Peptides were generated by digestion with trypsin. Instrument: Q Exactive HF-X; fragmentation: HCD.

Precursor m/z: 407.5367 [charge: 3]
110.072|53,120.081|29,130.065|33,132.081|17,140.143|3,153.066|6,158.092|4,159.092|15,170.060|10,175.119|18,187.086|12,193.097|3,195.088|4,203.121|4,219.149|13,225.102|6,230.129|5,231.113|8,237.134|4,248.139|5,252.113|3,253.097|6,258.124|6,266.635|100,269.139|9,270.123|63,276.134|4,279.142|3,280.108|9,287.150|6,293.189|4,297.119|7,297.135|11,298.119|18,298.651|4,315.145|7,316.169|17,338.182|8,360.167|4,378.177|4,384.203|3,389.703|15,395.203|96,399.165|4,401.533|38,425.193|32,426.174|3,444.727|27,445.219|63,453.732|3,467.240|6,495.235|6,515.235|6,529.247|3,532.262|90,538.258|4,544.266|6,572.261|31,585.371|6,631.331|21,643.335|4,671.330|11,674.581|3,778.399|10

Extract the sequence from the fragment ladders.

Since the precursor at m/z 407.5367 has charge 3+, its neutral mass is 1219.588 Da.

Starting from water plus a proton (19.018), the y series reads from the C-terminus:
y1 175.119: +156.101 = R
y2 338.182: +163.063 = Y
y3 395.203: +57.021 = G
y4 532.262: +137.059 = H
y5 631.331: +99.069 = V
y6 778.399: +147.068 = F
How far from the last y ion to MH+? 442.20 = an open gap

These singly charged ions give only part of the sequence: [442.20]FVHGYR.

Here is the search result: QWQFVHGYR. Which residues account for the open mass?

442.20 Da is QWQ, whose residues add up to 442.196.
The peptide's calculated mass is 1219.589 Da.

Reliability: firm, 99%
Explained peaks: 175.119 [y1], 338.182 [y2], 395.203 [y3], 532.262 [y4], 266.635 [y4 2+], 631.331 [y5], 316.169 [y5 2+], 778.399 [y6], 389.703 [y6 2+], 453.732 [y7 2+], 315.145 [b2], 158.092 [y1-NH3], 378.177 [y3-NH3], 515.235 [y4-NH3], 258.124 [y4-NH3 2+], 445.219 [y7-NH3 2+], 538.258 [y8-NH3 2+], 297.135 [b2-H2O], 298.119 [b2-NH3], 425.193 [b3-H2O], 426.174 [b3-NH3], 572.261 [b4-H2O], 671.330 [b5-H2O], 287.150 [a2], 401.533 [precursor-H2O 3+], 195.088 [int HG], 237.134 [int VH], 248.139 [int QF-CO], 276.134 [int QF], 384.203 [int FVH], 110.072 [immonium H], 120.081 [immonium F], 159.092 [immonium W]